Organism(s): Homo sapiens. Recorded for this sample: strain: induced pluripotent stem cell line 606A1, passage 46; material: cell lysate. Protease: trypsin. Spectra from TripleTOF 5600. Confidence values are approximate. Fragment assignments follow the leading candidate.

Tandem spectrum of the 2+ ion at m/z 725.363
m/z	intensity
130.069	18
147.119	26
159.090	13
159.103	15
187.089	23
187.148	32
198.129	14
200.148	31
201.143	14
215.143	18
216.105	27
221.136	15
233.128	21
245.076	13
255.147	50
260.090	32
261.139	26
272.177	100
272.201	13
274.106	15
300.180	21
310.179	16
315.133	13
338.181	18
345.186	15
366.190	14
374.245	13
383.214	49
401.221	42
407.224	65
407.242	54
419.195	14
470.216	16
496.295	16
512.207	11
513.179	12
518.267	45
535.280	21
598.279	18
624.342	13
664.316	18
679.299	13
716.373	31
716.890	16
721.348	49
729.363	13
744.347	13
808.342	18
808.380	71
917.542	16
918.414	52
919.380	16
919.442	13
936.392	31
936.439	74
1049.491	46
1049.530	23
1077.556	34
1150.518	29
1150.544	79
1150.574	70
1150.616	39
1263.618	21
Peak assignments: 159.090 is imm. W | 272.177 is a2 | 310.179 is y2 | 383.214 is b3-H2O | 401.221 is b3 | 407.224 is y3 | 496.295 is b4-H2O | 518.267 is y4-NH3 | 535.280 is y4 | 624.342 is b5-H2O | 716.373 is precursor-H2O^2+ | 721.348 is y6 | 808.380 is y7 | 918.414 is y8-H2O | 936.439 is y8 | 1049.530 is y9 | 1150.574 is y10
Putative peptide: WLTIQSGEQPYK
P(correct): 99%
PTMs: none; Chemical formula: C67H100N16O20; Share of listed intensity explained: 42%; Backbone bonds with an ion: 8 of 11; Source protein: NADH dehydrogenase [ubiquinone] iron-sulfur protein 5 (NDUFS5, O43920); Species: Homo sapiens; Precursor neutral mass: 1448.711 Da; Residues whose order the peaks leave open: W1-L2, G7-E8, Y11-K12